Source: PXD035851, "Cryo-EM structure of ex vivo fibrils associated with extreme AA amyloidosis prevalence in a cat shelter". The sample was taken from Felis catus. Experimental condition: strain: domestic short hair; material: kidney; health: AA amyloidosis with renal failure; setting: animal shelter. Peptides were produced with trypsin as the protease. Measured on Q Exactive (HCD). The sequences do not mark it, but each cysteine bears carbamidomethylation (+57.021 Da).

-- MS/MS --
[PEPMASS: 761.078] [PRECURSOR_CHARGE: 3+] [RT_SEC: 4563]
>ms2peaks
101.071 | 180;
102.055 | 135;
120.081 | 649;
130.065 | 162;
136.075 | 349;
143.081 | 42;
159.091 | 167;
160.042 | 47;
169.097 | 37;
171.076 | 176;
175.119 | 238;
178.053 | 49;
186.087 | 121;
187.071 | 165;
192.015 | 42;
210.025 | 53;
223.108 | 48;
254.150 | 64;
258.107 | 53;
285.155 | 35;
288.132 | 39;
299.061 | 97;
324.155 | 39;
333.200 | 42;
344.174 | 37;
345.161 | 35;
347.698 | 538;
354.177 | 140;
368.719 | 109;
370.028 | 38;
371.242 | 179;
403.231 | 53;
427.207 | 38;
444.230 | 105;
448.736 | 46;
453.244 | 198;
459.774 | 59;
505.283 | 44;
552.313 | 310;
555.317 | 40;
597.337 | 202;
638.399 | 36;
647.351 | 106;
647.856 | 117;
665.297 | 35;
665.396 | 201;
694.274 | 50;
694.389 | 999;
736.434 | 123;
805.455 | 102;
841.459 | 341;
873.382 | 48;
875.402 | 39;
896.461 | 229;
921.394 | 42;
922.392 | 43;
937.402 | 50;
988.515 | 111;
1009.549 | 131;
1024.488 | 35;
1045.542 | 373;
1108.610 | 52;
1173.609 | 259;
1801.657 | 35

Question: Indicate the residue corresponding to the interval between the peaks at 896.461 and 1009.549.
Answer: Subtraction gives 113.088, which matches the residue mass of leucine or isoleucine (L/I) (113.084).

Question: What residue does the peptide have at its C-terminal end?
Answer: R = arginine.

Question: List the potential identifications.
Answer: PAGQVVIACLVQGFFPPEPVR
Chance of being right: 99%

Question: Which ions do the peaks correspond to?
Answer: 175.12 -> y1, 371.24 -> y3, 597.34 -> y5, 694.39 -> y6, 347.70 -> y6^2, 841.46 -> y7, 988.52 -> y8, 1045.54 -> y9, 1173.61 -> y10, 169.10 -> b2, 354.18 -> b4, 453.24 -> b5, 552.31 -> b6, 665.40 -> b7, 736.43 -> b8, 896.46 -> b9, 1009.55 -> b10, 1108.61 -> b11, 186.09 -> internal-GQ, 285.16 -> internal-GQV, 324.16 -> internal-PPE, 345.16 -> internal-IAC, 444.23 -> internal-VIAC, 101.07 -> imm. Q, 102.06 -> imm. E, 120.08 -> imm. F